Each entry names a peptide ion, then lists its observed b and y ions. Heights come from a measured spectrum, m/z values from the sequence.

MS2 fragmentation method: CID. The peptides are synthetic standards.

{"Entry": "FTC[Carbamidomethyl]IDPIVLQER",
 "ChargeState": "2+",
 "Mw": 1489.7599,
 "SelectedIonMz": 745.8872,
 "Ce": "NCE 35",
 "MZ": [854.509, 969.536, 621.829, 637.265, 545.304, 1082.620, 946.470, 644.373, 409.154, 432.220, 522.238, 1242.651, 847.402, 1059.554, 672.353, 1187.613, 304.162, 1316.656, 249.123, 757.457],
 "int": [100, 93, 58, 50, 34, 27, 24, 17, 16, 15, 14, 12, 11, 11, 6, 5, 3, 3, 2, 2],
 "assignment": ["y7+", "y8+", "y10++", "b5+", "y4+", "y9+", "b8+", "y5+", "b3+", "y3+", "b4+", "y10+", "b7+", "b9+", "y11++", "b10+", "y2+", "b11+", "b2+", "y6+"]}

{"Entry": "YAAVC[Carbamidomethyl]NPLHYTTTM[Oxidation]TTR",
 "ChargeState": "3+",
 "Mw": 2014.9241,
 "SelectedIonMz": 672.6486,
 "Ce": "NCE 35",
 "MZ": [891.419, 806.366, 855.901, 926.938, 726.345, 235.108, 306.145, 377.214, 405.213, 564.261, 595.277, 645.800, 565.244, 625.297, 990.456, 524.250, 827.393],
 "int": [100, 37, 29, 14, 12, 9, 8, 6, 4, 4, 3, 3, 2, 2, 2, 1, 1],
 "assignment": ["y15++", "y13++", "y14++", "y16++", "y6+", "b2+", "b3+", "y3+", "b4+", "y9++", "b10++", "b11++", "b5+", "y5+", "y8+", "y4+", "y7+"]}

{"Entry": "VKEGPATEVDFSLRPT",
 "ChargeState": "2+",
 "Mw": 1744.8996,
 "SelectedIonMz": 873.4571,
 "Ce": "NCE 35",
 "MZ": [720.404, 813.928, 1026.510, 765.402, 1389.701, 1332.679, 1518.743, 934.499, 835.431, 1063.542, 1164.589, 823.923, 1173.579, 573.336, 812.415, 357.213, 666.843, 683.372, 911.483, 1373.695, 1529.796, 687.351, 1235.627, 373.219, 759.875, 486.303, 414.235, 511.287, 456.245, 582.325, 582.798, 695.354, 587.293, 630.809, 1260.611, 618.317],
 "int": [100, 68, 64, 57, 52, 48, 47, 43, 39, 38, 37, 33, 22, 21, 16, 13, 11, 11, 11, 10, 10, 9, 9, 7, 7, 6, 5, 5, 3, 3, 3, 3, 2, 2, 2, 1],
 "assignment": ["y6+", "b15++", "b10+", "b14++", "y13+", "y12+", "y14+", "y8+", "y7+", "y9+", "y10+", "y15++", "b11+", "y5+", "b8+", "b3+", "y12++", "b7+", "b9+", "b13+", "b14+", "b13++", "y11+", "y3+", "y14++", "y4+", "b4+", "b5+", "b9++", "b6+", "y10++", "y13++", "b11++", "b12++", "b12+", "y11++"]}

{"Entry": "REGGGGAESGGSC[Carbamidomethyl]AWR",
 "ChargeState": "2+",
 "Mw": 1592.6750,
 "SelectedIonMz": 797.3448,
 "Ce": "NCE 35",
 "MZ": [880.373, 714.317, 1419.571, 1233.491, 1308.539, 1437.581, 432.235, 710.289, 1162.454, 1002.424, 915.391, 1194.496, 585.274, 858.370, 1009.416, 1137.474, 1251.517, 736.320, 1080.453, 501.715, 719.294, 286.151, 361.198, 592.266, 617.249, 679.298, 514.237, 400.194, 457.215, 626.262, 793.341, 801.349, 357.662, 429.689, 440.690, 569.241, 581.731, 597.751, 654.773, 343.172, 458.199, 505.211, 540.730],
 "int": [100, 84, 56, 55, 43, 36, 22, 22, 17, 15, 12, 11, 10, 10, 10, 10, 10, 9, 8, 7, 7, 6, 6, 6, 6, 6, 5, 4, 4, 4, 4, 4, 3, 3, 3, 3, 3, 3, 3, 2, 2, 2, 1],
 "assignment": ["y8+", "b8+", "b15+", "b14+", "y14+", "y15+", "y3+", "b15++", "b13+", "b12+", "b11+", "y12+", "b7+", "b10+", "y9+", "y11+", "y13+", "y6+", "y10+", "b12++", "y15++", "b2+", "y2+", "y4+", "b14++", "y5+", "b6+", "b4+", "b5+", "y13++", "y7+", "b9+", "b8++", "b10++", "y8++", "y11++", "b13++", "y12++", "y14++", "b3+", "b11++", "y9++", "y10++"]}

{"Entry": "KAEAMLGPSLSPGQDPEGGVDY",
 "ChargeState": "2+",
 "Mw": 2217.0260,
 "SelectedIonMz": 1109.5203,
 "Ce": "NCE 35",
 "MZ": [1085.566, 1133.475, 998.534, 1220.507, 1482.726, 736.315, 1574.697, 1018.983, 644.344, 1367.699, 961.470, 851.342, 1517.675, 701.365, 1687.781, 531.260, 885.450, 1708.821, 911.936, 510.219, 798.418, 883.425, 1333.591, 979.400, 1036.422, 1239.640, 1818.821, 684.353, 1182.619, 1420.623, 1765.843, 400.219, 453.198, 741.867, 854.914],
 "int": [100, 89, 56, 54, 49, 39, 34, 33, 23, 17, 16, 14, 12, 11, 10, 7, 7, 7, 6, 4, 4, 4, 4, 3, 3, 3, 3, 2, 2, 2, 2, 1, 1, 1, 1],
 "assignment": ["b11+", "y11+", "b10+", "y12+", "b15+", "y7+", "y16+", "b21++", "b6+", "b14+", "b20++", "y8+", "y15+", "b7+", "y17+", "b5+", "b9+", "b17+", "b19++", "y5+", "b8+", "b18++", "y13+", "y9+", "y10+", "b13+", "y18+", "b14++", "b12+", "y14+", "b18+", "b4+", "y4+", "b15++", "b17++"]}

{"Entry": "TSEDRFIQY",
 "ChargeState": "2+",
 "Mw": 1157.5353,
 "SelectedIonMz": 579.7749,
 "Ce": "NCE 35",
 "MZ": [489.238, 849.410, 977.469, 310.140, 570.292, 182.081, 736.326, 970.463, 423.224, 425.209, 433.157, 485.735, 589.258, 841.420, 189.087, 726.393],
 "int": [100, 65, 27, 24, 18, 8, 7, 7, 5, 5, 4, 3, 3, 3, 2, 2],
 "assignment": ["b8++", "b7+", "b8+", "y2+", "y4+", "y1+", "b6+", "y7+", "y3+", "b7++", "b4+", "y7++", "b5+", "y6+", "b2+", "y5+"]}